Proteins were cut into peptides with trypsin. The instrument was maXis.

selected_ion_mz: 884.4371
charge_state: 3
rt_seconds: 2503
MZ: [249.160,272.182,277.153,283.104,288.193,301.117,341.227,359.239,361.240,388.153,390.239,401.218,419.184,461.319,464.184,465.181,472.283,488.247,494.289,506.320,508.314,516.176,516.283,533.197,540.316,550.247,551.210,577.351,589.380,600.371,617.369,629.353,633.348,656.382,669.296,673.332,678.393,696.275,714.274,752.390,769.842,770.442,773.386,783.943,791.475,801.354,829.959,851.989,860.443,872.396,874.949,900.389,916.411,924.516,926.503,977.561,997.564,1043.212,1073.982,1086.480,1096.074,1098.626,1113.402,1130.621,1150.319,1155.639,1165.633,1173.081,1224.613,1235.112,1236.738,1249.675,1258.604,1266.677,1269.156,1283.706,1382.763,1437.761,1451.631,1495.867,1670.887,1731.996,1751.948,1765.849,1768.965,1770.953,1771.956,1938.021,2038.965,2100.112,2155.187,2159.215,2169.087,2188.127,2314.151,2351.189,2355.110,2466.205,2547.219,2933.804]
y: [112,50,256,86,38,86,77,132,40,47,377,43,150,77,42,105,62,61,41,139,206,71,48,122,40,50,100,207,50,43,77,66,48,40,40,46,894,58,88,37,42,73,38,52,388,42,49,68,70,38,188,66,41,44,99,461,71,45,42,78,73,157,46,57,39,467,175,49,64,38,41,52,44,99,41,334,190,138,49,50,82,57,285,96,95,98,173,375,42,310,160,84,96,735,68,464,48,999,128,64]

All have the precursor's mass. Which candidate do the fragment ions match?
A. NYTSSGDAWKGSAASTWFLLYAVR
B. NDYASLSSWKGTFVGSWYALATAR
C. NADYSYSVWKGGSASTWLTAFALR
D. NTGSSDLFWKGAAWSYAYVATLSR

NADYSYSVWKGGSASTWLTAFALR, choice C. Matched b and y ions per candidate: 0 for A, 3 for B, 17 for C and 0 for D.

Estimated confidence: 0.99
Peak identities: y3 (359.239), y5 (577.351), y6 (678.393), y7 (791.475), y8 (977.561), y10 (1165.633), y14 (1437.761), y16 (1751.948), y18 (1938.021), y20 (2188.127), y21 (2351.189), y22 (2466.205), b3 (301.117), b4 (464.184), b5 (551.210), b6 (714.274), b8 (900.389), y22-H2O(2+) (1224.613), b3-H2O (283.104), b5-H2O (533.197), b6-H2O (696.275), int. TWL (401.218)